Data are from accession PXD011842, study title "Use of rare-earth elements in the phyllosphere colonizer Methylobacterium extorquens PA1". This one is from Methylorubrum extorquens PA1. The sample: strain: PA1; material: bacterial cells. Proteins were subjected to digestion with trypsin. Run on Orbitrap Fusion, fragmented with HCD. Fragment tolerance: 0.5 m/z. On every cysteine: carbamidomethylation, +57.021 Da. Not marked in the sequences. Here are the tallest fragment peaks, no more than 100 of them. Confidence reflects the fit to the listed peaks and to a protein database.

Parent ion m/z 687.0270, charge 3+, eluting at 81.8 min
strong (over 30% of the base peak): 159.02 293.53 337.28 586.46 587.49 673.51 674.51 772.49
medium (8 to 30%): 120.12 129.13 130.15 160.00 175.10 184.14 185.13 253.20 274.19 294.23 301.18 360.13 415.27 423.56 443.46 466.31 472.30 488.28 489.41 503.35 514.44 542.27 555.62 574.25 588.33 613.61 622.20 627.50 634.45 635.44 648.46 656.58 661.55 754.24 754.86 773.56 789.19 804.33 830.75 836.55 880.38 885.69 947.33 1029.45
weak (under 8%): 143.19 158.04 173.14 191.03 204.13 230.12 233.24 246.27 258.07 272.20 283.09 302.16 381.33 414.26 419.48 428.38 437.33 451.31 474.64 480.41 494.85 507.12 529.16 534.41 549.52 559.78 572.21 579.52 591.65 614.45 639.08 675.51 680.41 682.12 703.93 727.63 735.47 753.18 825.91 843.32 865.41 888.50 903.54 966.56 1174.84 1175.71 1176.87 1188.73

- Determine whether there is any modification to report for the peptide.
  No modifications to list.

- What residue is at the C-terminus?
  Arginine, R.

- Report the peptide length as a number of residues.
  The peptide is 18 residues long.

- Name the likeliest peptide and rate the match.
  * VKEGQAFIDWLVSPEGQR - confident, 99%

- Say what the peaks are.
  {"y6": 673.51, "y5": 586.46, "y7": 772.49, "immonium W": 159.02, "y6 isotope": 674.51, "y5 isotope": 587.49, "y6++": 337.28, "y7 isotope": 773.56, "immonium F": 120.12, "y3": 360.13, "y8": 885.69, "b5": 542.27, "a5": 514.44, "y8++": 443.46, "y4-NH3": 472.30, "y4": 489.41, "y1": 175.10, "b6": 613.61, "b10": 1174.84, "b9++": 494.85, "b10 isotope": 1175.71, "b4": 414.26}

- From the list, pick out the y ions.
  y1, y3, y4, y5, y6, y7 and y8.

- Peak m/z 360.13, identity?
  The peak at m/z 360.13 is y3: the last 3 residues (GQR), charge 1+.

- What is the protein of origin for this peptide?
  Molybdate or tungstate transport (modB, A0A2N9AQE1), residues 238 to 255; number of other genes with the same peptide: 2.

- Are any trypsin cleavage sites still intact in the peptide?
  1: after K2.